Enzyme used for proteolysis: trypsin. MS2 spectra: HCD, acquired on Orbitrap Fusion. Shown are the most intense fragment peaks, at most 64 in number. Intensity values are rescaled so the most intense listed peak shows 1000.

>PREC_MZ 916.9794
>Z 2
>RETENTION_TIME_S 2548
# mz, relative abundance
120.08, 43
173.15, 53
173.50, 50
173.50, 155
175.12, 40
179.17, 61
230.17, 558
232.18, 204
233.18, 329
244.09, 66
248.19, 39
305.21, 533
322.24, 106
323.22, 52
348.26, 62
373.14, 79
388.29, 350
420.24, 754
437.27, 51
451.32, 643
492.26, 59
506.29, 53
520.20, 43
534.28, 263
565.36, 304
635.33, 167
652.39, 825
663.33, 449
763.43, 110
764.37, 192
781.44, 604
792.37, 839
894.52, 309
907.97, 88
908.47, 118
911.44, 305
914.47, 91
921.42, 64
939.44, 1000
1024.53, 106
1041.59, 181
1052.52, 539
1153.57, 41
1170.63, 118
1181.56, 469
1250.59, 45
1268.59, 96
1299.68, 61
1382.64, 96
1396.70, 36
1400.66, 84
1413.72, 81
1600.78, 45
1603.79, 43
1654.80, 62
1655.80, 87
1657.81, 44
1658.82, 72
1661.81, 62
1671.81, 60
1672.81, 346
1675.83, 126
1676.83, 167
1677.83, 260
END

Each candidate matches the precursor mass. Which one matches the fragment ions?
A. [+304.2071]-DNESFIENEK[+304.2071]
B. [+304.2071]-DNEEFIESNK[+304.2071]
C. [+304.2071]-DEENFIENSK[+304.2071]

(B)

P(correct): 99%
Explained peaks: 120.08 is imm. F; 244.09 is NE internal; 305.21 is intact tag; 373.14 is NEE internal; 420.24 is b1; 451.32 is y1; 506.29 is a2; 520.20 is NEEF internal; 534.28 is b2; 565.36 is y2; 635.33 is a3; 652.39 is y3; 663.33 is b3; 763.43 is y4-H2O; 764.37 is a4; 781.44 is y4; 792.37 is b4; 894.52 is y5; 907.97 is prec-H2O++; 908.47 is prec-NH3++; 911.44 is a5; 921.42 is b5-H2O; 939.44 is b5; 1024.53 is a6; 1041.59 is y6; 1052.52 is b6; 1153.57 is a7; 1170.63 is y7; 1181.56 is b7; 1250.59 is b8-H2O; 1268.59 is b8; 1299.68 is y8; 1382.64 is b9; 1396.70 is y9-NH3; 1413.72 is y9